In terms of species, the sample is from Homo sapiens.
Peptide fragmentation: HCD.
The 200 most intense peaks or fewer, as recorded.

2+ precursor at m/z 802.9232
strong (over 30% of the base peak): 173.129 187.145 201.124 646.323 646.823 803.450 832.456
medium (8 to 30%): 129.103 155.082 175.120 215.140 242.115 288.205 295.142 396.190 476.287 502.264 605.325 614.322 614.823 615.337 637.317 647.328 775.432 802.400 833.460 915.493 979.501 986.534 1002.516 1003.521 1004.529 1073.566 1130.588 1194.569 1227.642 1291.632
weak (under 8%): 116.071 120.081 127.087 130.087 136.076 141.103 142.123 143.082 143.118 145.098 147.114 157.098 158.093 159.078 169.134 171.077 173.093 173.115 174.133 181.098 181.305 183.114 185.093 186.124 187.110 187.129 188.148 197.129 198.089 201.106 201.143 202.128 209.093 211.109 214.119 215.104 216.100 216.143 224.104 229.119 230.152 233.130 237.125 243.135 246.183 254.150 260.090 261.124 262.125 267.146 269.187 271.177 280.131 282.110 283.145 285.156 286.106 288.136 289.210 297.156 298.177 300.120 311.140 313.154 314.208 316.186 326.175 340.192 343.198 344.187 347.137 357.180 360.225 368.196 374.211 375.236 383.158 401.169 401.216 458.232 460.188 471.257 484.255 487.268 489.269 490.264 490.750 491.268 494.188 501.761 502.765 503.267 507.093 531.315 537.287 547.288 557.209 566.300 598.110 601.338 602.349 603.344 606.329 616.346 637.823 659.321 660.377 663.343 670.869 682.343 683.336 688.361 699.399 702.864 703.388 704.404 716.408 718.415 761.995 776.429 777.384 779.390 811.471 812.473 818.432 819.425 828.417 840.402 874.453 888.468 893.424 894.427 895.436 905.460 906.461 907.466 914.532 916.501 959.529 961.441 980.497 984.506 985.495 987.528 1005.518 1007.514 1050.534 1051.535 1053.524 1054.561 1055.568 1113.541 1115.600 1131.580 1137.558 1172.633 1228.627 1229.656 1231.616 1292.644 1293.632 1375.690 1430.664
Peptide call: SLLPGSAM(ox)GGLETSLR, probability 0.99
Share of listed intensity explained: 57%
Precursor neutral mass: 1603.832 Da
Peak labels: {"175.120": "y1", "288.205": "y2", "375.236": "y3", "476.287": "y4", "605.325": "y5", "718.415": "y6", "775.432": "y7", "832.456": "y8", "979.501": "y9", "1050.534": "y10", "1137.558": "y11", "1194.569": "y12", "1291.632": "y13", "646.323": "y13(2+)", "702.864": "y14(2+)", "201.124": "b2", "314.208": "b3", "158.093": "y1-17", "271.177": "y2-17", "915.493": "y9-64", "986.534": "y10-64", "1073.566": "y11-64", "1130.588": "y12-64", "1227.642": "y13-64", "614.322": "y13-64(2+)", "637.317": "y13-18(2+)", "670.869": "y14-64(2+)", "183.114": "b2-18", "173.129": "a2", "127.087": "internal PG-28", "155.082": "internal PG", "159.078": "internal SA", "198.089": "internal GSA-18", "215.140": "internal LE-28", "216.100": "internal GSA", "224.104": "internal PGS-18", "242.115": "internal PGS", "243.135": "internal LE", "313.154": "internal PGSA", "357.180": "internal GGLE", "460.188": "internal PGSAM(ox)", "174.133": "a2+i", "202.128": "b2+i", "216.143": "internal LE-28+i", "289.210": "y2+i", "606.329": "y5+i", "614.823": "y13-64(2+)+i", "637.823": "y13-18(2+)+i", "646.823": "y13(2+)+i", "647.328": "y13(2+)+2i", "776.429": "y7+i", "833.460": "y8+i", "916.501": "y9-64+i", "980.497": "y9+i", "1051.535": "y10+i", "1292.644": "y13+i"}